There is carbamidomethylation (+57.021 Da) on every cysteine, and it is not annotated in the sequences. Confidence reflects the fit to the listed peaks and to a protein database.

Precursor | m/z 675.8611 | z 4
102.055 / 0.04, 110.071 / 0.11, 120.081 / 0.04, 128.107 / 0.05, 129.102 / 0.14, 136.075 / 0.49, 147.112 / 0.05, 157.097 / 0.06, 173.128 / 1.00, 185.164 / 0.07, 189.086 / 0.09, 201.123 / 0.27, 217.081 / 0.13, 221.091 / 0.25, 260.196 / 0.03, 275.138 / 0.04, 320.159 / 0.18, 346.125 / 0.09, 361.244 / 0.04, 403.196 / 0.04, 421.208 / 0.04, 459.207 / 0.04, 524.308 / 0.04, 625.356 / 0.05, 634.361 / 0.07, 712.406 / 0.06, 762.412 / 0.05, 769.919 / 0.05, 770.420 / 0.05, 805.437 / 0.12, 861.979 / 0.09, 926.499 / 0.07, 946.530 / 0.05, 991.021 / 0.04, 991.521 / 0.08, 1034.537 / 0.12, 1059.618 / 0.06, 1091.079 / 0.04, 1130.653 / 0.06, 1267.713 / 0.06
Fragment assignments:
* 147.112 = y1
* 260.196 = y2
* 361.244 = y3
* 524.308 = y4
* 625.356 = y5
* 762.412 = y6
* 946.530 = y8
* 1059.618 = y9
* 1130.653 = y10
* 1267.713 = y11
* 634.361 = y11 2+
* 712.406 = y13 2+
* 769.919 = y14 2+
* 805.437 = y15 2+
* 861.979 = y16 2+
* 926.499 = y17 2+
* 991.021 = y18 2+
* 1034.537 = y19 2+
* 1091.079 = y20 2+
* 201.123 = b2
* 421.208 = b4
* 129.102 = y1-H2O
* 403.196 = b4-H2O
* 173.128 = a2
* 157.097 = internal GV
* 189.086 = internal SE-CO
* 217.081 = internal SE
* 221.091 = internal YG
* 320.159 = internal YGV
* 346.125 = internal SEE
* 459.207 = internal LSEE
* 102.055 = Imm-E
* 110.071 = Imm-H
* 136.075 = Imm-Y
* 770.420 = y14 2+ iso1
* 991.521 = y18 2+ iso1
Suggested sequence: SIYGVLSEELADGVHALALHTYTLK [secure, 99%]
PTMs: none
Theoretical neutral mass: 2699.4170 Da
Mass error: -0.6 ppm
Intensity explained: 96%
Bonds covered: 20 of 24

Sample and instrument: Digestion of the proteins employed trypsin. Instrument: Q Exactive HF; fragmentation: HCD.